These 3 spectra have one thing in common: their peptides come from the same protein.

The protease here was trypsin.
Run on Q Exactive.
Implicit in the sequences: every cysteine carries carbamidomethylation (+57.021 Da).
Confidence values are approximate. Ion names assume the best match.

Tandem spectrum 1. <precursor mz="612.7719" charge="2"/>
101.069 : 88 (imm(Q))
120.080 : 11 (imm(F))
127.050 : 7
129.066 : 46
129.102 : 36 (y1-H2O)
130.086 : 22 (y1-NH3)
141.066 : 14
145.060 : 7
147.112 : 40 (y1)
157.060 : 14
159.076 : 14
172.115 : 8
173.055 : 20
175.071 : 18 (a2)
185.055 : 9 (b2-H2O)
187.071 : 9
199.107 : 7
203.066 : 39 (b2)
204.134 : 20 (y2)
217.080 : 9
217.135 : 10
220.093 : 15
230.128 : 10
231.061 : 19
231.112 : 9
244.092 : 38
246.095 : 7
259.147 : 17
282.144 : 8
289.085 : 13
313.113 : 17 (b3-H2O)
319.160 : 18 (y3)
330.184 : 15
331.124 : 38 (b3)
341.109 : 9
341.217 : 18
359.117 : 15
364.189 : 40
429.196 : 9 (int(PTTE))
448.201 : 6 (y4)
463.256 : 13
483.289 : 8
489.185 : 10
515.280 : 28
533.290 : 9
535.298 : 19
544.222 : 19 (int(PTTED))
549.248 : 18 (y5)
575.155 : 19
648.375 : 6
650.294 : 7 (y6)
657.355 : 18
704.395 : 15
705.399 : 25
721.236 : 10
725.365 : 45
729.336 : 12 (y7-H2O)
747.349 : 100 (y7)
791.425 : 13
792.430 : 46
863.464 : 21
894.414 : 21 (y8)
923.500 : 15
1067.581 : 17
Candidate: SDQFPTTEDGK
Estimated confidence: secure

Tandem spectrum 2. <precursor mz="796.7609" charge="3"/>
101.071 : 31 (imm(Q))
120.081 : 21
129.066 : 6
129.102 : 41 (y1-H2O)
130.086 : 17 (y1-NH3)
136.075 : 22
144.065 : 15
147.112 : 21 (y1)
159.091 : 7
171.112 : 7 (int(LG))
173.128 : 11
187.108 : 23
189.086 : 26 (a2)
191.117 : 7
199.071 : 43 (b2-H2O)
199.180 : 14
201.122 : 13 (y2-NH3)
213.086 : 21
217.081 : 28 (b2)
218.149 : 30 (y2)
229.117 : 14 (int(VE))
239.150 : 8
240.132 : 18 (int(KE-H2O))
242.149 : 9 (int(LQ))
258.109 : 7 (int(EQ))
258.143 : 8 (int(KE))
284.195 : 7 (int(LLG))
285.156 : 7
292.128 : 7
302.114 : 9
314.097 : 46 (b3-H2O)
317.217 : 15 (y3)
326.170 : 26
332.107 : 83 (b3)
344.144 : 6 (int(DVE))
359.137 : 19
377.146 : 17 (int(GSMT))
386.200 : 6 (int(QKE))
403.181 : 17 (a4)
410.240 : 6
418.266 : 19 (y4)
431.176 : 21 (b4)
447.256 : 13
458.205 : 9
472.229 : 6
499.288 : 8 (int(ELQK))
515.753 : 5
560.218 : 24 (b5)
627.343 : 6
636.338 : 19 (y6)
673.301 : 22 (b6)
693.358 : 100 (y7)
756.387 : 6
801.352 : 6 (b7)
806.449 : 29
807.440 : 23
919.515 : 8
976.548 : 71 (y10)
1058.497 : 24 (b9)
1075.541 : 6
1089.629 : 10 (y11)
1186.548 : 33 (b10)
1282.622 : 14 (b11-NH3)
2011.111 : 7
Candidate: DTDVELQKEQLLGLIGSMTVAK
Estimated confidence: secure

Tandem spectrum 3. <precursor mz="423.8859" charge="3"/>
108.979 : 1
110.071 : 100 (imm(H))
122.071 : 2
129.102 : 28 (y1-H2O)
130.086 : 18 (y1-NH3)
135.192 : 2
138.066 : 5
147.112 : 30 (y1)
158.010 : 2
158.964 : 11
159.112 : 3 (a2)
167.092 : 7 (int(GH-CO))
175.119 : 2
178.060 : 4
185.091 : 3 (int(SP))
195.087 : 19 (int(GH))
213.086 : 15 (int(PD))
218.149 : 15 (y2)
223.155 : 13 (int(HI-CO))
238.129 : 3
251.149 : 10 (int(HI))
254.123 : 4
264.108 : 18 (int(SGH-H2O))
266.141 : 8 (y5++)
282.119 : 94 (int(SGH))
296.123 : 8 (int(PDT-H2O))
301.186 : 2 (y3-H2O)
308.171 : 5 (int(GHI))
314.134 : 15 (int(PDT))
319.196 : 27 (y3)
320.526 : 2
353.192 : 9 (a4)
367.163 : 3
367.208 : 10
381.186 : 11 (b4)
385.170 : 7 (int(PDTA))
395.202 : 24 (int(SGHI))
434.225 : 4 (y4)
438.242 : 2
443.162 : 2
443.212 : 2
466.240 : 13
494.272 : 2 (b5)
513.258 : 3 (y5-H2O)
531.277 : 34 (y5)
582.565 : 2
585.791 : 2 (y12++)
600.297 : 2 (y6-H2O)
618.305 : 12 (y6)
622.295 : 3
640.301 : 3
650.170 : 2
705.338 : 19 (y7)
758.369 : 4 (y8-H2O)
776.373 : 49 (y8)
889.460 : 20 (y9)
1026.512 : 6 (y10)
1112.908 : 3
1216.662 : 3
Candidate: VSGHIASSPDTAK
Estimated confidence: secure

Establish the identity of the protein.
Lipoprotein (HMPREF9195_00249, A0AA87NRG9, Treponema medium).

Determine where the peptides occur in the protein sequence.
SDQFPTTEDGK (56-66), VSGHIASSPDTAK (249-261), DTDVELQKEQLLGLIGSMTVAK (461-482).

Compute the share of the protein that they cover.
Of 711 residues, they cover 46 (6%).